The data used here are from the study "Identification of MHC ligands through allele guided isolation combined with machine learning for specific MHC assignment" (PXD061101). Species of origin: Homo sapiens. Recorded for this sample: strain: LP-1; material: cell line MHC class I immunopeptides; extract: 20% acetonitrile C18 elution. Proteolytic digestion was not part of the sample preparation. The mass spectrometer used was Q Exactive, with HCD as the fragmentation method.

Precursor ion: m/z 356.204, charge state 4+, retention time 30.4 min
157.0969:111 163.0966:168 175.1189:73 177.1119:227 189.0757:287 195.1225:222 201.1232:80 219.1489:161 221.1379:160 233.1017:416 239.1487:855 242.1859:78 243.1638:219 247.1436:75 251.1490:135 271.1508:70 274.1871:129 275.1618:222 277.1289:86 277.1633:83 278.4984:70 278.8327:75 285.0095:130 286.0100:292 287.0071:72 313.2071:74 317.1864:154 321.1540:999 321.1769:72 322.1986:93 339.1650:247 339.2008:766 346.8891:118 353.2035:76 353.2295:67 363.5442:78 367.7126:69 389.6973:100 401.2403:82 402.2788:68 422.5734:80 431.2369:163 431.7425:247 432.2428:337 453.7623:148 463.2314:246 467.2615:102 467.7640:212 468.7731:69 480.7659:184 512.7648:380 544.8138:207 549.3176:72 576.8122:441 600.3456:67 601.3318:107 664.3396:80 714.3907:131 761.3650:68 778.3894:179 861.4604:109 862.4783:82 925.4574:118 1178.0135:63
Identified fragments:
- y1, 175.1189
- y2, 274.1871
- y3, 402.2788
- y4, 549.3176
- y4^2, 275.1618
- y5, 664.3396
- y6, 778.3894
- y6^2, 389.6973
- y7, 925.4574
- y7^2, 463.2314
- y8^2, 512.7648
- y9^2, 576.8122
- y10^3, 422.5734
- b2, 157.0969
- y4-CH4SO^2, 243.1638
- y5-CH4SO, 600.3456
- y6-CH4SO, 714.3907
- y6-NH3, 761.3650
- y7-CH4SO, 861.4604
- y8-CH4SO^2, 480.7659
- y9-CH4SO^2, 544.8138
- a3, 242.1859
Candidate: GVIKVFNDM(+15.99)KVR
Certainty: 0.99
Modified residues: oxidation on M9
Chemical formula: C63H108N18O17S
Matched intensity: 29%
Taxon: Homo sapiens
Residues the ladder does not order: G1-V2